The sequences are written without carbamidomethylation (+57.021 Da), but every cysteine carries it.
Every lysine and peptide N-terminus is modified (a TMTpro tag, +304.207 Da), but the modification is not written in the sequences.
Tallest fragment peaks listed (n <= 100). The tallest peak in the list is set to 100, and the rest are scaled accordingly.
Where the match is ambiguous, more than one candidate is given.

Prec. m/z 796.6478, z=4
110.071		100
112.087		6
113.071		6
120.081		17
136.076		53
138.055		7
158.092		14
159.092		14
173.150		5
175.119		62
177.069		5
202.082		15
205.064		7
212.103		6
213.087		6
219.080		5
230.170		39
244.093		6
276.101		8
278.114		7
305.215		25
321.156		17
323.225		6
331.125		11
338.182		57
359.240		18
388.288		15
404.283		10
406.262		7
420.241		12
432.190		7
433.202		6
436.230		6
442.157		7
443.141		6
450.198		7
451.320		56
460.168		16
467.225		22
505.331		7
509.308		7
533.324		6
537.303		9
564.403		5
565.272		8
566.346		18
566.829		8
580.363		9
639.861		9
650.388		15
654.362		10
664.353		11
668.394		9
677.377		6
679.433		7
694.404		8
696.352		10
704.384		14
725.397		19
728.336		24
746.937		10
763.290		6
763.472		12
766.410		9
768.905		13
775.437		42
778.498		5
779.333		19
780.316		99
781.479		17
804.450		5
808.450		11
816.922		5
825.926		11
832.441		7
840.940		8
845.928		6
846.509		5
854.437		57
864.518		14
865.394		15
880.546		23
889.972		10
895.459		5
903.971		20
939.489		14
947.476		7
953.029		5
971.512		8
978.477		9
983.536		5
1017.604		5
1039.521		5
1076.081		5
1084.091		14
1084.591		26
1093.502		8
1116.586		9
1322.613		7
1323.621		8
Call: VTYLVHNFEEGGGVAMGM(ox)YNQDK
Match probability: 0.70
Other possibilities: VTYLVHNFEEGGGVAM(ox)GMYNQDK (confidence 0.30)
Localization is not certain.
Source protein: Isocitrate dehydrogenase [NADP] cytoplasmic (IDH1, O75874)
Position in protein: 165-187
Taxon: Homo sapiens
Precursor neutral mass: 3182.562 Da
Fragment annotation, taking the likeliest candidate:
110.07,imm. H
120.08,imm. F
136.08,imm. Y
244.09,int(EGG)
305.22,whole tag
404.28,b1
451.32,y1
505.33,b2
509.31,b6²⁺
566.35,y2
639.86,b8²⁺
650.39,b3-H2O
668.39,b3
677.38,y3-NH3
694.40,y3
704.38,b9²⁺
763.47,b4-H2O
768.91,b10²⁺
781.48,b4
808.45,y4
816.92,b12-H2O²⁺
825.93,b12²⁺
845.93,b13-NH3²⁺
854.44,b13²⁺
880.55,b5
895.46,b14-NH3²⁺
903.97,b14²⁺
939.49,b15²⁺
971.51,y5
1017.60,b6
Probably mixed in: CSLTWSPPLQDGGSDISHYVVEK, 4+, precursor 796.66. Ions: y2 580.36, y3 679.43, b4 766.41, y4 778.50, b6 1039.52

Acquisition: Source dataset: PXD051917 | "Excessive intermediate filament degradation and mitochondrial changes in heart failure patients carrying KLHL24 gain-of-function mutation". Species: Homo sapiens. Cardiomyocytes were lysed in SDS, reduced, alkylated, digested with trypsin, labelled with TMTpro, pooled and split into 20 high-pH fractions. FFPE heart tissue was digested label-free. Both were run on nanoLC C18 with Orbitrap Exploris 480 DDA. Proteolytic enzyme: trypsin. Acquired on Orbitrap Exploris 480 with HCD.